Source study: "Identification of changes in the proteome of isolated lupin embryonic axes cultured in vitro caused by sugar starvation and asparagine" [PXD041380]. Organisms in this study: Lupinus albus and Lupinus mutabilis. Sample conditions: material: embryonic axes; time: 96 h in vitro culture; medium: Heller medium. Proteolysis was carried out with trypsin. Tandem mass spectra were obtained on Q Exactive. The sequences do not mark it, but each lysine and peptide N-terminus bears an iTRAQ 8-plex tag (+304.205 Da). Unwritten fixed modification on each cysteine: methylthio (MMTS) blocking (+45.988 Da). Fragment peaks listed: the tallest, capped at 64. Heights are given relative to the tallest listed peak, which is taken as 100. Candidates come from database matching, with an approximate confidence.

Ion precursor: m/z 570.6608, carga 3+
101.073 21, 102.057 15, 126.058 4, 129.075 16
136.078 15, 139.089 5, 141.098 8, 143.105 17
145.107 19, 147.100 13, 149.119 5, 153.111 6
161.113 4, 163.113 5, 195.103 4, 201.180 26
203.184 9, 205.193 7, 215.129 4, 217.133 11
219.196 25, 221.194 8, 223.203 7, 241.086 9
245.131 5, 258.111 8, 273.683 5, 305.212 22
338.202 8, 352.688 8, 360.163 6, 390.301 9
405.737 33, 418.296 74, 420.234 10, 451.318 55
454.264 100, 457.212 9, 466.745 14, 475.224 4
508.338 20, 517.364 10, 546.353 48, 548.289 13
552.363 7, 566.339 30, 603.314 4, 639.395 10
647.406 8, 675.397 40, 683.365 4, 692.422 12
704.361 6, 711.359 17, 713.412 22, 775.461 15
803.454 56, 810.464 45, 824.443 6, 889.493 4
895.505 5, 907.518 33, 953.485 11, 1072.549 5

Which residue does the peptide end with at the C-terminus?
Lysine, K.

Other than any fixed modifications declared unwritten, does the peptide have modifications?
No, nothing to report.

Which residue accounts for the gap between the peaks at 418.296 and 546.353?
The gap equals 128.057 and corresponds to glutamine (Q), which has a residue mass of 128.059.

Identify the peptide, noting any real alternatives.
LQEQPPFDK
Confidence: 0.99
Other possibilities: none

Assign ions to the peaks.
305.21  intact tag
390.30  a1
405.74  y4++
418.30  b1
451.32  y1
454.26  y5++
546.35  b2
566.34  y2
647.41  a3
675.40  b3
713.41  y3
775.46  a4
803.45  b4
810.46  y4
907.52  y5

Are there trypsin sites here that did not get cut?
The peptide contains none.

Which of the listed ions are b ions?
b1, b2, b3 and b4.

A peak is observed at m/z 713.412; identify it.
The signal at m/z 713.412 is annotated y3: the last 3 residues (FDK), charge 1+.